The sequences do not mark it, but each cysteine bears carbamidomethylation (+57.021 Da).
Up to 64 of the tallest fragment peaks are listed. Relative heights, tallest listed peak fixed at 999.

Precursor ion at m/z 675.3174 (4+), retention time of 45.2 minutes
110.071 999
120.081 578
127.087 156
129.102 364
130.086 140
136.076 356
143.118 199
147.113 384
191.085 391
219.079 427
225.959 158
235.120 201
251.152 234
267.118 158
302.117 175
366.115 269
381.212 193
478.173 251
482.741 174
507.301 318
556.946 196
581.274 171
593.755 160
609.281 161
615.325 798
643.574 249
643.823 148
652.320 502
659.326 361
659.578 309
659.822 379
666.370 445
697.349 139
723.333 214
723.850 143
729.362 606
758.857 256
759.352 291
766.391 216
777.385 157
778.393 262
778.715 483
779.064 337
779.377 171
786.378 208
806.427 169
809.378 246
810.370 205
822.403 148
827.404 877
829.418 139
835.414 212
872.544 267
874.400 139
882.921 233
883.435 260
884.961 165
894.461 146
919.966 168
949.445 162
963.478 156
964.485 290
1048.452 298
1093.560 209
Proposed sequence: M(+15.99)AM(+15.99)FPYSAVHIDPEIHPDPHSFK, 0.99
Mods: oxidation on M1 and oxidation on M3; Molecular formula: C123H176N30O35S2; Cleavages seen: 13 of 22; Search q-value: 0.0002; Residues whose order the peaks leave open: M1-A2, P5-Y6, A8-V9, I11-D12, P13-I15, P17-D18, P19-H20, S21-F22
Interpreted peaks:
H immonium 110.07
y7 827.40
y5 615.33
y19^3 729.36
F immonium 120.08
y11^2 652.32
b2 219.08
a2 191.09
y1 147.11
y1-H2O 129.10
Y immonium 136.08
b3 366.12
y20^3 778.39
HI internal 251.15
y13^2 766.39
y7-NH3 810.37
HP internal 235.12
y14^3 556.95
y3 381.21
b3-CH4SO 302.12
y8^2 482.74
y16^2 919.97
y17^2 963.48
y11-NH3^2 643.82
y1-NH3 130.09

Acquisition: Source organism: Scophthalmus maximus. Enzyme: trypsin. Setup: Q Exactive HF, HCD.